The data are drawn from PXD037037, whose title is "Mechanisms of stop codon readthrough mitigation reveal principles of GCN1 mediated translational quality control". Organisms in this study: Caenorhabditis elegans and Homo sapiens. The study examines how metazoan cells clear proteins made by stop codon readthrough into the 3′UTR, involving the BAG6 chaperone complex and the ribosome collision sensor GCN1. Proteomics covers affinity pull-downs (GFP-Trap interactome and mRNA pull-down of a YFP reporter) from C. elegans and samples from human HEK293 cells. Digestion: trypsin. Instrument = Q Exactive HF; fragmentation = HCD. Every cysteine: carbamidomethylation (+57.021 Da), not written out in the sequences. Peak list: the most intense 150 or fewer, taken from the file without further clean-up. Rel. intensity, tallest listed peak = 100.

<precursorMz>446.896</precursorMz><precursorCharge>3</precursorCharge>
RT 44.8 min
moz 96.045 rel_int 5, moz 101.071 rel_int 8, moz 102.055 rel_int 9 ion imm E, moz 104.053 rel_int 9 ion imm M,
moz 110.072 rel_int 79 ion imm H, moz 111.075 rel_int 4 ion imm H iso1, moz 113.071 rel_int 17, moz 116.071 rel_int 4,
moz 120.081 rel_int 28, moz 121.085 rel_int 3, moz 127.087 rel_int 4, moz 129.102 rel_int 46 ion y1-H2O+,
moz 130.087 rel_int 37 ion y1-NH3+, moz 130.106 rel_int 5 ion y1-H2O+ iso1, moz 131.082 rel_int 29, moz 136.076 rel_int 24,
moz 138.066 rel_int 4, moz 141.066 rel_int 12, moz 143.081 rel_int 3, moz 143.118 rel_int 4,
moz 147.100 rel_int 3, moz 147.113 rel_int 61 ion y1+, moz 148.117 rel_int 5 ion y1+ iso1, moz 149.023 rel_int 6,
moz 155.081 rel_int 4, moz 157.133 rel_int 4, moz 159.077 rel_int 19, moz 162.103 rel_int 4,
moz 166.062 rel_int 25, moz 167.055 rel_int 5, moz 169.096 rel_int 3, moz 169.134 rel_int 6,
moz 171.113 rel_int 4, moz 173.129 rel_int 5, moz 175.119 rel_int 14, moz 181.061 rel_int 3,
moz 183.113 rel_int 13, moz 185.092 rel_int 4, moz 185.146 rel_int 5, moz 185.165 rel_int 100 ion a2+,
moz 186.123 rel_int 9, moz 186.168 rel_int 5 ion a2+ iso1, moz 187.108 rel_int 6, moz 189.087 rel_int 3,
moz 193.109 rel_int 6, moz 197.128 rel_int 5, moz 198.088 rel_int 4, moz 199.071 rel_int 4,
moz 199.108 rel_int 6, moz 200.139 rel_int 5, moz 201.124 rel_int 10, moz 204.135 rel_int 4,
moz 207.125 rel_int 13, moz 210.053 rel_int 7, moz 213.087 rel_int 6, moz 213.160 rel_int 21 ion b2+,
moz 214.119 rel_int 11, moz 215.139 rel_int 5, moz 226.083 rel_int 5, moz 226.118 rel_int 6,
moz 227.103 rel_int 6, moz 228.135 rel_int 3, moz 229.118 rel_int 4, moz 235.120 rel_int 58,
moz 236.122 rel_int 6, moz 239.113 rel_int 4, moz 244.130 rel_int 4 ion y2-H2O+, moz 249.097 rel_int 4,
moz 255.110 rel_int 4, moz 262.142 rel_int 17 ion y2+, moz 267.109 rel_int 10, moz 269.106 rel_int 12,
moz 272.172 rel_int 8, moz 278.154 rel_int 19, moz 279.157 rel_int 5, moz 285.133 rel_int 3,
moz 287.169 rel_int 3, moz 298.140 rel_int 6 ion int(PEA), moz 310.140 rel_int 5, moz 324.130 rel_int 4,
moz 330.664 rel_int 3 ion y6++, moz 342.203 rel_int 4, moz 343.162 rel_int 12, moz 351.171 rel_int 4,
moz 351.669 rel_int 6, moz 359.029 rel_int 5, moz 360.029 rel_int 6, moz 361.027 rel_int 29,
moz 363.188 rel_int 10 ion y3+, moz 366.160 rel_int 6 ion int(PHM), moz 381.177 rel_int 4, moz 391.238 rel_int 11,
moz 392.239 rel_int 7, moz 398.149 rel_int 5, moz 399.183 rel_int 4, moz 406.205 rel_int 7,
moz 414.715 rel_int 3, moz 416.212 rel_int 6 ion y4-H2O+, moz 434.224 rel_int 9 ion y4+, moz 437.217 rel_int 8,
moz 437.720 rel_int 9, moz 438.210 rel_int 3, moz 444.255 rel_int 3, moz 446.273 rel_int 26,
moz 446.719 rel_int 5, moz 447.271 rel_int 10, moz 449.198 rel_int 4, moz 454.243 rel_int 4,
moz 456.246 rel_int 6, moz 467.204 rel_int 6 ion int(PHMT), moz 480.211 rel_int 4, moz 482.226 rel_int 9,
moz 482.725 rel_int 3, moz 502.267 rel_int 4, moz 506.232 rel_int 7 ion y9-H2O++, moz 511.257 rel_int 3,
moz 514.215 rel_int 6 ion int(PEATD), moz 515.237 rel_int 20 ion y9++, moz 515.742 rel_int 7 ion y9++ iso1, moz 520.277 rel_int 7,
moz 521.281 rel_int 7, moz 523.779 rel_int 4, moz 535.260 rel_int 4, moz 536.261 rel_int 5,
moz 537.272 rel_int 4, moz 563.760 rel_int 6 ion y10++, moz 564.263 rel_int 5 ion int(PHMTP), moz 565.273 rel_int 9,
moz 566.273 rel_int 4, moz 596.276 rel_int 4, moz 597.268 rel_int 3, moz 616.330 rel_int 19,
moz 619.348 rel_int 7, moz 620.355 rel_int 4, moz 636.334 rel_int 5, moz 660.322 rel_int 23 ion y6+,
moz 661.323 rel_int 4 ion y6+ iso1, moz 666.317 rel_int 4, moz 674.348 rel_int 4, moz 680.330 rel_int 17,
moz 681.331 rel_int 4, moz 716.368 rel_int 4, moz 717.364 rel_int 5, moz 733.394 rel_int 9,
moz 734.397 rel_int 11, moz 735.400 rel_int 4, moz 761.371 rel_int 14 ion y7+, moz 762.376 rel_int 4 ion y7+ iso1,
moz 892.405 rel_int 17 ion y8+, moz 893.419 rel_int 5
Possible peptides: {"IVPHMTPEATDK": "99%"}
Modifications: none
Intensity explained: 38%
Bonds covered: 9 of 11
Protein: Peptidase M20 dimerisation domain-containing protein (CELE_Y71H2AM.11, Q9BL46)
Location: 343-354
Organism: Caenorhabditis elegans
Observed mass: 1337.666 Da
Residues whose order the peaks leave open: I1-V2, P7-E8
Probably co-isolated: GTNVELMK [z=2] - 159.077 is b2+ | 278.154 is y2+ | 391.238 is y3+ | 520.277 is y4+ | 619.348 is y5+ | 733.394 is y6+